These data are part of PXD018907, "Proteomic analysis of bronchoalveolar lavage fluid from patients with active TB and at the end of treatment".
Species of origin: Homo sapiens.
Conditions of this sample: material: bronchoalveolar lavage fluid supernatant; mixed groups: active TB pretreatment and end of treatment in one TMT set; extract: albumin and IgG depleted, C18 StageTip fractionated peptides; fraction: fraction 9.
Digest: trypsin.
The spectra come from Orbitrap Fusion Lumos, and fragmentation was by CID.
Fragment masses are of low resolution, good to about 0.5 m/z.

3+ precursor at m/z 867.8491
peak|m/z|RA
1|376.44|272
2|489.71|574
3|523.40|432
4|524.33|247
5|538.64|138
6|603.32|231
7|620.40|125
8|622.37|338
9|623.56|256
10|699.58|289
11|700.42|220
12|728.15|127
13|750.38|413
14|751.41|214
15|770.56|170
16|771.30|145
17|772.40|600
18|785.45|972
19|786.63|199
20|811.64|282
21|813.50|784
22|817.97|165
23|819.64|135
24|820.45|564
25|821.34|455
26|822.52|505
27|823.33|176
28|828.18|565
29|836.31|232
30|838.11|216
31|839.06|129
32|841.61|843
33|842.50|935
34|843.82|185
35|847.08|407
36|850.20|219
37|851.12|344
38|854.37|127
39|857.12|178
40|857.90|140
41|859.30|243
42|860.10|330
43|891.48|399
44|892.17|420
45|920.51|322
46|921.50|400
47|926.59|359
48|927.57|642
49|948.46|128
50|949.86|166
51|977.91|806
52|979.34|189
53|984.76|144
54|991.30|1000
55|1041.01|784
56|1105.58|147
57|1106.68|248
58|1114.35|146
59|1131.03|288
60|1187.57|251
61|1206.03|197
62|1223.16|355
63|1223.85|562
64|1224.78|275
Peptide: [+229.1629]-IYNK[+229.1629]PPPEGNIVAQVFK[+229.1629]
Probability: 0.99
Bond coverage: 8 of 16
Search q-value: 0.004
Source protein: Solute carrier family 15 member 2 (SLC15A2, Q16348)
Residues: 241-257
Neutral mass: 2600.525 Da
Residues whose order the peaks leave open: I1-N3, K4-G9, N10-I11
Peak identities:
376.44  y1
523.40  y2
622.37  y3
750.38  y4
920.51  y6
620.40  b3
728.15  b9²⁺
841.61  b11²⁺
891.48  b12²⁺
926.59  b13²⁺
603.32  b3-NH3 or y9²⁺
699.58  b8²⁺ or y15³⁺
751.41  y4 isotope